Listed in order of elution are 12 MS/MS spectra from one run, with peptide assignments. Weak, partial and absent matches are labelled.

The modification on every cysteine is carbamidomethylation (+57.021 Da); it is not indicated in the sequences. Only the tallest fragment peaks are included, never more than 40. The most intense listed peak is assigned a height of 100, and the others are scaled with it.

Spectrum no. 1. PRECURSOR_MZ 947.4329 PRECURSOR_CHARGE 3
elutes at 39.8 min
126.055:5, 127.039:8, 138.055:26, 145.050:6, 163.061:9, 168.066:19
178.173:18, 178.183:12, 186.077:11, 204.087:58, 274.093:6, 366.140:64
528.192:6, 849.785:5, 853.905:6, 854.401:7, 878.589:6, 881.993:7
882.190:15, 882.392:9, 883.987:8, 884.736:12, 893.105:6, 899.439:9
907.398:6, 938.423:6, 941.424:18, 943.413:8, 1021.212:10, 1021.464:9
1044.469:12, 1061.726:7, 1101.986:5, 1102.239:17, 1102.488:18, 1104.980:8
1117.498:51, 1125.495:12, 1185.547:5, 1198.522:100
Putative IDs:
1) TSPADHGGSVGSESGGSAVDSVAGEHSVSGR	60%
Fragment ions:
126.055:5 [unknown], 127.039:8 [unknown], 138.055:26 [unknown], 145.050:6 [unknown], 163.061:9 [unknown], 168.066:19 [unknown]
178.173:18 [unknown], 178.183:12 [unknown], 186.077:11 [unknown], 204.087:58 [unknown], 274.093:6 [unknown], 366.140:64 [unknown]
528.192:6 [unknown], 849.785:5 [unknown], 853.905:6 [unknown], 854.401:7 [unknown], 878.589:6 [unknown], 881.993:7 [unknown]
882.190:15 [unknown], 882.392:9 [y9-NH3], 883.987:8 [unknown], 884.736:12 [y29^3+], 893.105:6 [unknown], 899.439:9 [y9]
907.398:6 [unknown], 938.423:6 [unknown], 941.424:18 [p-H2O^3+], 943.413:8 [unknown], 1021.212:10 [unknown], 1021.464:9 [unknown]
1044.469:12 [unknown], 1061.726:7 [unknown], 1101.986:5 [unknown], 1102.239:17 [unknown], 1102.488:18 [unknown], 1104.980:8 [unknown]
1117.498:51 [unknown], 1125.495:12 [unknown], 1185.547:5 [unknown], 1198.522:100 [unknown]

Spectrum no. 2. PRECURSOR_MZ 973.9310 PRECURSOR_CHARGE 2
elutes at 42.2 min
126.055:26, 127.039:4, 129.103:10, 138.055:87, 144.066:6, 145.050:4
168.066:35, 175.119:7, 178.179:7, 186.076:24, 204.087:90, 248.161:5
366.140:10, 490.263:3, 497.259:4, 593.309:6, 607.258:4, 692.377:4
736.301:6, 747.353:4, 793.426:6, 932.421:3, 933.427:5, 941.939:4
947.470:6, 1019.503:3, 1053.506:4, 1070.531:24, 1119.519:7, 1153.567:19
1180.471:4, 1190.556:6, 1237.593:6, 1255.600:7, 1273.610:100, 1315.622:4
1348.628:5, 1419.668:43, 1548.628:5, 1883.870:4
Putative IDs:
1) LQHSMAVSASMEEGGCPR	60%
Fragment ions:
126.055:26 [unknown], 127.039:4 [unknown], 129.103:10 [unknown], 138.055:87 [unknown], 144.066:6 [unknown], 145.050:4 [unknown]
168.066:35 [unknown], 175.119:7 [y1], 178.179:7 [unknown], 186.076:24 [unknown], 204.087:90 [unknown], 248.161:5 [unknown]
366.140:10 [unknown], 490.263:3 [unknown], 497.259:4 [unknown], 593.309:6 [unknown], 607.258:4 [unknown], 692.377:4 [unknown]
736.301:6 [unknown], 747.353:4 [unknown], 793.426:6 [unknown], 932.421:3 [unknown], 933.427:5 [unknown], 941.939:4 [unknown]
947.470:6 [unknown], 1019.503:3 [unknown], 1053.506:4 [unknown], 1070.531:24 [unknown], 1119.519:7 [unknown], 1153.567:19 [unknown]
1180.471:4 [y11], 1190.556:6 [unknown], 1237.593:6 [unknown], 1255.600:7 [unknown], 1273.610:100 [unknown], 1315.622:4 [unknown]
1348.628:5 [unknown], 1419.668:43 [unknown], 1548.628:5 [unknown], 1883.870:4 [unknown]

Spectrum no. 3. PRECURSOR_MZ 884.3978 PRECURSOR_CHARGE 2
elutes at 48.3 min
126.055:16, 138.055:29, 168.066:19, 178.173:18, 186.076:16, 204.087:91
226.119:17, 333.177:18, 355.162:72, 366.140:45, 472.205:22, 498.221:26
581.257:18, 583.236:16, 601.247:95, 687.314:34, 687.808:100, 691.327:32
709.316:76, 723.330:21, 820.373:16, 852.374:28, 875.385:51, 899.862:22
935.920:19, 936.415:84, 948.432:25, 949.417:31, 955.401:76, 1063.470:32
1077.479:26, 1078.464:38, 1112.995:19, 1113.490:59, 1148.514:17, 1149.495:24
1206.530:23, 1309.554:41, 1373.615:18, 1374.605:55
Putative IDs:
1) GDHTYAECCLTVVSR	60%
Fragment ions:
126.055:16 [unknown], 138.055:29 [unknown], 168.066:19 [unknown], 178.173:18 [unknown], 186.076:16 [unknown], 204.087:91 [unknown]
226.119:17 [unknown], 333.177:18 [unknown], 355.162:72 [unknown], 366.140:45 [unknown], 472.205:22 [unknown], 498.221:26 [unknown]
581.257:18 [unknown], 583.236:16 [unknown], 601.247:95 [unknown], 687.314:34 [unknown], 687.808:100 [unknown], 691.327:32 [unknown]
709.316:76 [unknown], 723.330:21 [unknown], 820.373:16 [unknown], 852.374:28 [unknown], 875.385:51 [p-H2O^2+], 899.862:22 [unknown]
935.920:19 [unknown], 936.415:84 [unknown], 948.432:25 [unknown], 949.417:31 [unknown], 955.401:76 [unknown], 1063.470:32 [unknown]
1077.479:26 [unknown], 1078.464:38 [unknown], 1112.995:19 [unknown], 1113.490:59 [unknown], 1148.514:17 [unknown], 1149.495:24 [unknown]
1206.530:23 [unknown], 1309.554:41 [unknown], 1373.615:18 [unknown], 1374.605:55 [unknown]

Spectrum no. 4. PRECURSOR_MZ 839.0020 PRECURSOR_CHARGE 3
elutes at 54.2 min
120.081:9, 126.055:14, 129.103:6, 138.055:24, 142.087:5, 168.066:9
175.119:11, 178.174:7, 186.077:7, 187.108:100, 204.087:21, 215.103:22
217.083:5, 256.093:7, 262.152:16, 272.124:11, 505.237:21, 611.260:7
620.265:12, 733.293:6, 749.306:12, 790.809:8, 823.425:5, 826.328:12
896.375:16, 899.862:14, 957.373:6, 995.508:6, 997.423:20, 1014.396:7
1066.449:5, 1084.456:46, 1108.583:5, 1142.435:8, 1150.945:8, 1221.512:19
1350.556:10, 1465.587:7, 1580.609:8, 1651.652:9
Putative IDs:
1) DVGSENDFADDEHSTFEDNESR	99%
PTMs: none | Mass error: +6.0 ppm | Bond coverage: 18 of 21
Fragment ions:
120.081:9 [imm. F], 126.055:14 [unknown], 129.103:6 [unknown], 138.055:24 [unknown], 142.087:5 [unknown], 168.066:9 [unknown]
175.119:11 [y1], 178.174:7 [unknown], 186.077:7 [unknown], 187.108:100 [a2], 204.087:21 [unknown], 215.103:22 [b2]
217.083:5 [int(SE)], 256.093:7 [unknown], 262.152:16 [y2], 272.124:11 [b3], 505.237:21 [y4], 611.260:7 [y10^2+]
620.265:12 [y5], 733.293:6 [y12^2+], 749.306:12 [y6], 790.809:8 [y13^2+], 823.425:5 [unknown], 826.328:12 [y14^2+]
896.375:16 [y7], 899.862:14 [y15^2+], 957.373:6 [y16^2+], 995.508:6 [unknown], 997.423:20 [y8], 1014.396:7 [y17^2+]
1066.449:5 [y9-H2O], 1084.456:46 [y9], 1108.583:5 [unknown], 1142.435:8 [y20-NH3^2+], 1150.945:8 [y20^2+], 1221.512:19 [y10]
1350.556:10 [y11], 1465.587:7 [y12], 1580.609:8 [y13], 1651.652:9 [y14]

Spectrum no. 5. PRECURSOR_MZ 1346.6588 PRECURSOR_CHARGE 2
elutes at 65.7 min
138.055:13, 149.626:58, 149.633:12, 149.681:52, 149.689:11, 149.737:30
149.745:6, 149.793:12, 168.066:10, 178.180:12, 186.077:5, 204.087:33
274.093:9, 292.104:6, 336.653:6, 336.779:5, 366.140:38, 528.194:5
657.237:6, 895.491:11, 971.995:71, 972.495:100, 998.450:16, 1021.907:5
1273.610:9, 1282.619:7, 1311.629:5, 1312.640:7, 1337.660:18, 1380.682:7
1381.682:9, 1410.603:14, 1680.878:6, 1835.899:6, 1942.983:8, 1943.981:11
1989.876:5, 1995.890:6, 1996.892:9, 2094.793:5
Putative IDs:
1) IEQGSLILSNVQPSDTM[Oxidation]VTQCEAR	60%
Fragment ions:
138.055:13 [unknown], 149.626:58 [unknown], 149.633:12 [unknown], 149.681:52 [unknown], 149.689:11 [unknown], 149.737:30 [unknown]
149.745:6 [unknown], 149.793:12 [unknown], 168.066:10 [unknown], 178.180:12 [unknown], 186.077:5 [unknown], 204.087:33 [unknown]
274.093:9 [unknown], 292.104:6 [unknown], 336.653:6 [unknown], 336.779:5 [unknown], 366.140:38 [unknown], 528.194:5 [unknown]
657.237:6 [unknown], 895.491:11 [unknown], 971.995:71 [unknown], 972.495:100 [unknown], 998.450:16 [unknown], 1021.907:5 [unknown]
1273.610:9 [unknown], 1282.619:7 [unknown], 1311.629:5 [unknown], 1312.640:7 [unknown], 1337.660:18 [p-H2O^2+], 1380.682:7 [unknown]
1381.682:9 [unknown], 1410.603:14 [y12], 1680.878:6 [unknown], 1835.899:6 [unknown], 1942.983:8 [unknown], 1943.981:11 [unknown]
1989.876:5 [unknown], 1995.890:6 [unknown], 1996.892:9 [unknown], 2094.793:5 [unknown]

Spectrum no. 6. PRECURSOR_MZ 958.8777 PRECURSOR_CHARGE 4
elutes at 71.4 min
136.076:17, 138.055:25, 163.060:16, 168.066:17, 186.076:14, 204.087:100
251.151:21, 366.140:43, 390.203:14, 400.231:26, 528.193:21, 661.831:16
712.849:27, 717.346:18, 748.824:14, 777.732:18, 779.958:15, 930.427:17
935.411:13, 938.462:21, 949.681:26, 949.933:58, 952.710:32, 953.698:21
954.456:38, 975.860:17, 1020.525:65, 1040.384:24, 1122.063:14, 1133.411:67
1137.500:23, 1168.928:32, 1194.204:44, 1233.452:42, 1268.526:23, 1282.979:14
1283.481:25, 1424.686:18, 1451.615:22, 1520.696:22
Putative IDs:
1) LFEPTECGNGYVEAGEECDCGFHVECYGVCCK	90%
PTMs: only the fixed ones | Mass error: +2.7 ppm | Bond coverage: 8 of 31
Fragment ions:
136.076:17 [imm. Y], 138.055:25 [unknown], 163.060:16 [unknown], 168.066:17 [unknown], 186.076:14 [unknown], 204.087:100 [unknown]
251.151:21 [unknown], 366.140:43 [unknown], 390.203:14 [b3], 400.231:26 [unknown], 528.193:21 [unknown], 661.831:16 [unknown]
712.849:27 [unknown], 717.346:18 [b6], 748.824:14 [unknown], 777.732:18 [unknown], 779.958:15 [unknown], 930.427:17 [unknown]
935.411:13 [unknown], 938.462:21 [unknown], 949.681:26 [unknown], 949.933:58 [unknown], 952.710:32 [unknown], 953.698:21 [unknown]
954.456:38 [unknown], 975.860:17 [y15^2+], 1020.525:65 [unknown], 1040.384:24 [y16^2+], 1122.063:14 [unknown], 1133.411:67 [y18^2+]
1137.500:23 [unknown], 1168.928:32 [y19^2+], 1194.204:44 [unknown], 1233.452:42 [y20^2+], 1268.526:23 [b11], 1282.979:14 [y21^2+]
1283.481:25 [y21^2+ M+1], 1424.686:18 [unknown], 1451.615:22 [unknown], 1520.696:22 [unknown]

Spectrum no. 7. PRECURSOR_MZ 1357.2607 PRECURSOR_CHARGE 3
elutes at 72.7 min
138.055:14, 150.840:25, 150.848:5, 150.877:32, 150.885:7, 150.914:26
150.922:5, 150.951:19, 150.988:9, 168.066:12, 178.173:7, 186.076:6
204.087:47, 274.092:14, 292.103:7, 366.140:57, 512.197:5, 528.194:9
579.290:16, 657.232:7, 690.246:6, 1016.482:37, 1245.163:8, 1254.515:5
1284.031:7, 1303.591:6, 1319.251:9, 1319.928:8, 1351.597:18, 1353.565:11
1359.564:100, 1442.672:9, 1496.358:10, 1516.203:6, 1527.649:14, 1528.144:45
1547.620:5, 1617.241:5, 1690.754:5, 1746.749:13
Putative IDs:
1) DNSGSHGSPTSGMLHGVFFSCNTEFNTGQPPQDSPYGR	60%
Fragment ions:
138.055:14 [unknown], 150.840:25 [unknown], 150.848:5 [unknown], 150.877:32 [unknown], 150.885:7 [unknown], 150.914:26 [unknown]
150.922:5 [unknown], 150.951:19 [unknown], 150.988:9 [unknown], 168.066:12 [unknown], 178.173:7 [unknown], 186.076:6 [unknown]
204.087:47 [unknown], 274.092:14 [unknown], 292.103:7 [unknown], 366.140:57 [unknown], 512.197:5 [unknown], 528.194:9 [unknown]
579.290:16 [y5], 657.232:7 [unknown], 690.246:6 [unknown], 1016.482:37 [y9], 1245.163:8 [unknown], 1254.515:5 [unknown]
1284.031:7 [unknown], 1303.591:6 [unknown], 1319.251:9 [unknown], 1319.928:8 [unknown], 1351.597:18 [p-NH3^3+], 1353.565:11 [unknown]
1359.564:100 [unknown], 1442.672:9 [unknown], 1496.358:10 [unknown], 1516.203:6 [unknown], 1527.649:14 [b29^2+], 1528.144:45 [b29^2+ M+1]
1547.620:5 [unknown], 1617.241:5 [unknown], 1690.754:5 [unknown], 1746.749:13 [unknown]

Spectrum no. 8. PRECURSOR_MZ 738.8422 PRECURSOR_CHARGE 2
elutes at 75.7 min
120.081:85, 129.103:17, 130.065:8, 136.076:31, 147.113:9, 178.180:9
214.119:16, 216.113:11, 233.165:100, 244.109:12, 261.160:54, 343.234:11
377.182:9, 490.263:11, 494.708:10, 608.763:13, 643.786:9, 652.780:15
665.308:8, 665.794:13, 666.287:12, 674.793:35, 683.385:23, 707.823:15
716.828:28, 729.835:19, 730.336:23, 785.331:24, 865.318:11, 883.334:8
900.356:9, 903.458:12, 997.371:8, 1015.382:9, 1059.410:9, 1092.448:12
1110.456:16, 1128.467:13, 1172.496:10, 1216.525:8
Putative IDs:
1) KEEDDEELDLNK	65%
Fragment ions:
120.081:85 [unknown], 129.103:17 [y1-H2O], 130.065:8 [unknown], 136.076:31 [unknown], 147.113:9 [y1], 178.180:9 [unknown]
214.119:16 [unknown], 216.113:11 [unknown], 233.165:100 [unknown], 244.109:12 [unknown], 261.160:54 [y2], 343.234:11 [unknown]
377.182:9 [unknown], 490.263:11 [unknown], 494.708:10 [b8^2+], 608.763:13 [b10^2+], 643.786:9 [unknown], 652.780:15 [unknown]
665.308:8 [unknown], 665.794:13 [b11^2+], 666.287:12 [y11-NH3^2+], 674.793:35 [y11^2+], 683.385:23 [unknown], 707.823:15 [unknown]
716.828:28 [unknown], 729.835:19 [p-H2O^2+], 730.336:23 [p-NH3^2+], 785.331:24 [unknown], 865.318:11 [unknown], 883.334:8 [unknown]
900.356:9 [unknown], 903.458:12 [unknown], 997.371:8 [unknown], 1015.382:9 [unknown], 1059.410:9 [unknown], 1092.448:12 [unknown]
1110.456:16 [unknown], 1128.467:13 [unknown], 1172.496:10 [unknown], 1216.525:8 [b10]

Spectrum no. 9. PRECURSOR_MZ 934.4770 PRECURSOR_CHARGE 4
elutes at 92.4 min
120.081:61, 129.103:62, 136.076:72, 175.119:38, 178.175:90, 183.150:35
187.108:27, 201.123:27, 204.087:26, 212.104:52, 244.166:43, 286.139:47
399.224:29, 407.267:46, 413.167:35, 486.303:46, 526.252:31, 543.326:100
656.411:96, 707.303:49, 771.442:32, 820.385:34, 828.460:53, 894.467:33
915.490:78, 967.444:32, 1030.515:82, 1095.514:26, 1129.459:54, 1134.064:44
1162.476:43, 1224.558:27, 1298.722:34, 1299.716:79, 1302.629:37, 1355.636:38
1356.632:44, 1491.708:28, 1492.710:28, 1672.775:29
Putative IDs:
1) ETEALLQSIGISPEPPLVSTPSDAGSQDSGDLGPLTR	90%
PTMs: none | Mass error: +6.8 ppm | Bond coverage: 11 of 36
Fragment ions:
120.081:61 [unknown], 129.103:62 [unknown], 136.076:72 [unknown], 175.119:38 [y1], 178.175:90 [unknown], 183.150:35 [unknown]
187.108:27 [int(VS)], 201.123:27 [int(SI)], 204.087:26 [unknown], 212.104:52 [unknown], 244.166:43 [unknown], 286.139:47 [int(STP)]
399.224:29 [unknown], 407.267:46 [int(PPLV)], 413.167:35 [b4-H2O], 486.303:46 [y4], 526.252:31 [b5-H2O], 543.326:100 [y5]
656.411:96 [y6], 707.303:49 [unknown], 771.442:32 [y7], 820.385:34 [unknown], 828.460:53 [y8], 894.467:33 [unknown]
915.490:78 [y9], 967.444:32 [unknown], 1030.515:82 [y10], 1095.514:26 [unknown], 1129.459:54 [unknown], 1134.064:44 [y23^2+]
1162.476:43 [unknown], 1224.558:27 [unknown], 1298.722:34 [unknown], 1299.716:79 [unknown], 1302.629:37 [y13], 1355.636:38 [unknown]
1356.632:44 [y14-NH3], 1491.708:28 [unknown], 1492.710:28 [unknown], 1672.775:29 [y17]

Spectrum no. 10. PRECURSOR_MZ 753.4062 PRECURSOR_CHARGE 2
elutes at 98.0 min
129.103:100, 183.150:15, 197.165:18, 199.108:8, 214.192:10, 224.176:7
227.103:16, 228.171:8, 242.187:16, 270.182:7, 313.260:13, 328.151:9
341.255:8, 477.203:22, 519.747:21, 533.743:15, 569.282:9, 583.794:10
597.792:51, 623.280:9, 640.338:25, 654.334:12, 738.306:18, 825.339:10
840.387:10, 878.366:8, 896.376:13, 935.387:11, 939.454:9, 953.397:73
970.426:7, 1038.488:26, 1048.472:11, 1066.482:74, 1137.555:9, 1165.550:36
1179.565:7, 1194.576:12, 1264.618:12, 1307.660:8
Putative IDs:
1) VKLRAEEVESMSK	60%
Fragment ions:
129.103:100 [y1-H2O], 183.150:15 [unknown], 197.165:18 [unknown], 199.108:8 [unknown], 214.192:10 [unknown], 224.176:7 [unknown]
227.103:16 [unknown], 228.171:8 [b2], 242.187:16 [unknown], 270.182:7 [unknown], 313.260:13 [a3], 328.151:9 [unknown]
341.255:8 [b3], 477.203:22 [unknown], 519.747:21 [unknown], 533.743:15 [unknown], 569.282:9 [unknown], 583.794:10 [unknown]
597.792:51 [unknown], 623.280:9 [unknown], 640.338:25 [unknown], 654.334:12 [unknown], 738.306:18 [unknown], 825.339:10 [unknown]
840.387:10 [unknown], 878.366:8 [unknown], 896.376:13 [unknown], 935.387:11 [unknown], 939.454:9 [unknown], 953.397:73 [unknown]
970.426:7 [unknown], 1038.488:26 [unknown], 1048.472:11 [unknown], 1066.482:74 [unknown], 1137.555:9 [unknown], 1165.550:36 [y10]
1179.565:7 [unknown], 1194.576:12 [unknown], 1264.618:12 [unknown], 1307.660:8 [unknown]

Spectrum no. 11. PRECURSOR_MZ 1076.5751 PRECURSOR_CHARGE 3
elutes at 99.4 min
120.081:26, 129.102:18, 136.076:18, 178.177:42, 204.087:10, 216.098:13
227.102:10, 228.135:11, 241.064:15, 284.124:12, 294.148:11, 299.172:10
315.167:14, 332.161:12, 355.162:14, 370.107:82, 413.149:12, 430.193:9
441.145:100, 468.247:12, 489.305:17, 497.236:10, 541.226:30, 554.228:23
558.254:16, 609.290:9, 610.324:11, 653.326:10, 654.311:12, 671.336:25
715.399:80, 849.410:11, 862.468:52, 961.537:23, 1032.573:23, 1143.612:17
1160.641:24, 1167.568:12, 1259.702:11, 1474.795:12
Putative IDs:
1) QDSNLIGPEGGVLSSTVVSQVQAVFPEGALTK	90%
PTMs: none | Mass error: +9.7 ppm | Bond coverage: 11 of 31
Fragment ions:
120.081:26 [imm. F], 129.102:18 [y1-H2O], 136.076:18 [unknown], 178.177:42 [unknown], 204.087:10 [unknown], 216.098:13 [a2]
227.102:10 [int(PE)], 228.135:11 [int(NL)], 241.064:15 [unknown], 284.124:12 [int(GPE)], 294.148:11 [unknown], 299.172:10 [int(VQA)]
315.167:14 [int(SNL)], 332.161:12 [unknown], 355.162:14 [int(PEGA)], 370.107:82 [unknown], 413.149:12 [unknown], 430.193:9 [int(DSNL)]
441.145:100 [unknown], 468.247:12 [int(PEGAL)], 489.305:17 [y5], 497.236:10 [unknown], 541.226:30 [b5-NH3], 554.228:23 [unknown]
558.254:16 [b5], 609.290:9 [unknown], 610.324:11 [unknown], 653.326:10 [b6-H2O], 654.311:12 [b6-NH3], 671.336:25 [b6]
715.399:80 [y7], 849.410:11 [unknown], 862.468:52 [y8], 961.537:23 [y9], 1032.573:23 [y10], 1143.612:17 [y11-NH3]
1160.641:24 [y11], 1167.568:12 [b12], 1259.702:11 [y12], 1474.795:12 [y14]

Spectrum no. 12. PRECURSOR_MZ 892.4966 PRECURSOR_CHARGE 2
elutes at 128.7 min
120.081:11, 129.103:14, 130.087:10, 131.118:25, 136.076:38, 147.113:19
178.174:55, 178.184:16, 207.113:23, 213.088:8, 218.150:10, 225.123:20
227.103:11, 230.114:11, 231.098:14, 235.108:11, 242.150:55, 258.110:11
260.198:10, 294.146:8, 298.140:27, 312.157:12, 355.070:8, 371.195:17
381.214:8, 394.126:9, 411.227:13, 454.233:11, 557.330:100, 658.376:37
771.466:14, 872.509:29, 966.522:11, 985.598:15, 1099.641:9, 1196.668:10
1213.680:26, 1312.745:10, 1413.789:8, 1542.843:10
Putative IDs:
1) LQENLSNAKKNLANAR	90%
PTMs: none | Mass error: +4.8 ppm | Bond coverage: 4 of 15
Fragment ions:
120.081:11 [unknown], 129.103:14 [unknown], 130.087:10 [unknown], 131.118:25 [unknown], 136.076:38 [unknown], 147.113:19 [unknown]
178.174:55 [unknown], 178.184:16 [unknown], 207.113:23 [unknown], 213.088:8 [unknown], 218.150:10 [unknown], 225.123:20 [b2-NH3]
227.103:11 [unknown], 230.114:11 [unknown], 231.098:14 [unknown], 235.108:11 [unknown], 242.150:55 [b2], 258.110:11 [unknown]
260.198:10 [unknown], 294.146:8 [unknown], 298.140:27 [unknown], 312.157:12 [unknown], 355.070:8 [unknown], 371.195:17 [b3]
381.214:8 [unknown], 394.126:9 [unknown], 411.227:13 [unknown], 454.233:11 [unknown], 557.330:100 [unknown], 658.376:37 [unknown]
771.466:14 [unknown], 872.509:29 [unknown], 966.522:11 [unknown], 985.598:15 [y9], 1099.641:9 [y10], 1196.668:10 [unknown]
1213.680:26 [unknown], 1312.745:10 [unknown], 1413.789:8 [y13], 1542.843:10 [y14]

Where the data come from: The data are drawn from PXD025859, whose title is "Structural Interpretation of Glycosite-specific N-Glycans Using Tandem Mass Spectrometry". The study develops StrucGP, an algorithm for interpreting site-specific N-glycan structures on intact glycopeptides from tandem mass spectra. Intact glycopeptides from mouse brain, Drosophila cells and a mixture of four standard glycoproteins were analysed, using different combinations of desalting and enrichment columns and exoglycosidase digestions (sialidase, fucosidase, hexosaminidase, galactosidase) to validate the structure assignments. Sample details: organism: Mus musculus; material: brain; treatment: hexosaminidase. Protease: trypsin. The instrument in this experiment was Orbitrap Fusion Lumos; ions were fragmented by HCD.